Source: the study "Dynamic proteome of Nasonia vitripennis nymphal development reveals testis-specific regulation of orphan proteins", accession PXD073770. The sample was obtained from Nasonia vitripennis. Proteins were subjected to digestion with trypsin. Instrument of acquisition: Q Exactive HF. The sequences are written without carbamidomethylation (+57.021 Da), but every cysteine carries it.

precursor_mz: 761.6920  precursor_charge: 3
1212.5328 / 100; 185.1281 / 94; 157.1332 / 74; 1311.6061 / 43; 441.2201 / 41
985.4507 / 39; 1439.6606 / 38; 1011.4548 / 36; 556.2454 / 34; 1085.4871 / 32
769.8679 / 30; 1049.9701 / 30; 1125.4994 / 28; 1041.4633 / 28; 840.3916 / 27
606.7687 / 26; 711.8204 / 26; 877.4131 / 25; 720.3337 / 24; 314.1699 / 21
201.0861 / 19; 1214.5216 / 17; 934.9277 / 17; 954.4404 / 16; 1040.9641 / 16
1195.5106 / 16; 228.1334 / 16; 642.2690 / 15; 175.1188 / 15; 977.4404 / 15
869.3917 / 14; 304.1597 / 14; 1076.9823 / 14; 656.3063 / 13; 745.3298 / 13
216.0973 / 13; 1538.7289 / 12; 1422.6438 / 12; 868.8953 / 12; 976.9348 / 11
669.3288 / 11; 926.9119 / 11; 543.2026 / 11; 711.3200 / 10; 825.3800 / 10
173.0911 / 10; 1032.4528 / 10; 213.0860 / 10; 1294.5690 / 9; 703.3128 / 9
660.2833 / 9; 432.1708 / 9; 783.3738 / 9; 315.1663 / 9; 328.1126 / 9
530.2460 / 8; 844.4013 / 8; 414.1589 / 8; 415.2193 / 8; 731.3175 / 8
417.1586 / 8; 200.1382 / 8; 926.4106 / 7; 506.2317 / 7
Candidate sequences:
* IAETDSQVQVSNGNGNIDHER (almost certain)
Modified residues: none | Formula: C91H147N31O38 | Calculated mass: 2282.0523 Da | Precursor mass error: +0.8 ppm | Source protein: E1 ubiquitin-activating enzyme (A0A7M7T829) | Protein positions: 803-823 | Species: Nasonia vitripennis
Interpreted peaks: 175.1188 = y1 +R, 304.1597 = y2 +E, 441.2201 = y3 +H, 556.2454 = y4 +D, 669.3288 = y5 +I, 783.3738 = y6 +N, 840.3916 = y7 +G, 954.4404 = y8 +N, 1011.4548 = y9 +G, 506.2317 = y9^2, 1125.4994 = y10 +N, 1212.5328 = y11 +S, 606.7687 = y11^2, 1311.6061 = y12 +V, 656.3063 = y12^2, 1439.6606 = y13 +Q, 720.3337 = y13^2, 1538.7289 = y14 +V, 769.8679 = y14^2, 877.4131 = y16^2 +SQ, 934.9277 = y17^2 +D, 985.4507 = y18^2 +T, 1049.9701 = y19^2 +E, 1085.4871 = y20^2 +A, 185.1281 = b2 +IA, 314.1699 = b3 +E, 415.2193 = b4 +T, 530.2460 = b5 +D, 745.3298 = b7 +SQ, 844.4013 = b8 +V, 1195.5106 = y11-NH3, 1294.5690 = y12-NH3, 1422.6438 = y13-NH3, 711.3200 = y13-H2O^2, 711.8204 = y13-NH3^2, 825.3800 = y15-NH3^2, 868.8953 = y16-NH3^2, 926.4106 = y17-NH3^2, 976.9348 = y18-NH3^2, 1040.9641 = y19-H2O^2, 1041.4633 = y19-NH3^2, 1076.9823 = y20-NH3^2, 157.1332 = a2, 173.0911 = internal AE-CO, 200.1382 = internal QV-CO, 201.0861 = internal AE, 216.0973 = internal SQ, 228.1334 = internal QV, 315.1663 = internal SQV, 417.1586 = internal AETD, 432.1708 = internal TDSQ, 869.3917 = y16-NH3^2+i, 926.9119 = y17-NH3^2+i, 977.4404 = y18-NH3^2+i